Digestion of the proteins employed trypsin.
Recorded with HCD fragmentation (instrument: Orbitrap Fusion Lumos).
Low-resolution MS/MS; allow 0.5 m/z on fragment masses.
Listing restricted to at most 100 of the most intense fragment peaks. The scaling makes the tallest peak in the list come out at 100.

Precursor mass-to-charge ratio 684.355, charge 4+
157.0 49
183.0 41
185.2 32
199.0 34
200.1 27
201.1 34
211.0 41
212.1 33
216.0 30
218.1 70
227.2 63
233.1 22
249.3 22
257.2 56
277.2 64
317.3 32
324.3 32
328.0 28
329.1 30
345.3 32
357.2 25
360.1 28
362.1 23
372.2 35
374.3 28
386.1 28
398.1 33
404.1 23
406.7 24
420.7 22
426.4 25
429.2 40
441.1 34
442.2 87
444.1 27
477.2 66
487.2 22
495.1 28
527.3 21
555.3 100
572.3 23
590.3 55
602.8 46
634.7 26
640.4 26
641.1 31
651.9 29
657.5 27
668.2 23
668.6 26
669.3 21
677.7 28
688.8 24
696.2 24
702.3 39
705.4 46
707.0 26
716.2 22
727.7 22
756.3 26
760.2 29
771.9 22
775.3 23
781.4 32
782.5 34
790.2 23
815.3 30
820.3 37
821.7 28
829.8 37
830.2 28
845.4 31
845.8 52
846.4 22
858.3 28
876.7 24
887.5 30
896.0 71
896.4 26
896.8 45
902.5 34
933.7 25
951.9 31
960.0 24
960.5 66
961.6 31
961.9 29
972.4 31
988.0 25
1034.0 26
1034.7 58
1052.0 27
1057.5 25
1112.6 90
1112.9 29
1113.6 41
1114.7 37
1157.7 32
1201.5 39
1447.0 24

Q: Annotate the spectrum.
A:
ion	m/z
y2	218.1
y3	317.3
y4	477.2
a5	527.3
b5	555.3
y5-H2O	572.3
y5	590.3
b6	668.2
y6	705.4
y18^3	727.7
b13-H2O^2 or y13-H2O^2	771.9
y13^2 or b13^2	781.4
y7	820.3
y14^2	845.8
y15^2	896.0
y16^2	960.5
y17^2	1034.0

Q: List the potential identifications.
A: LPETNLFETEETRKILDDIC[+57.0215]VAK - very high, 99%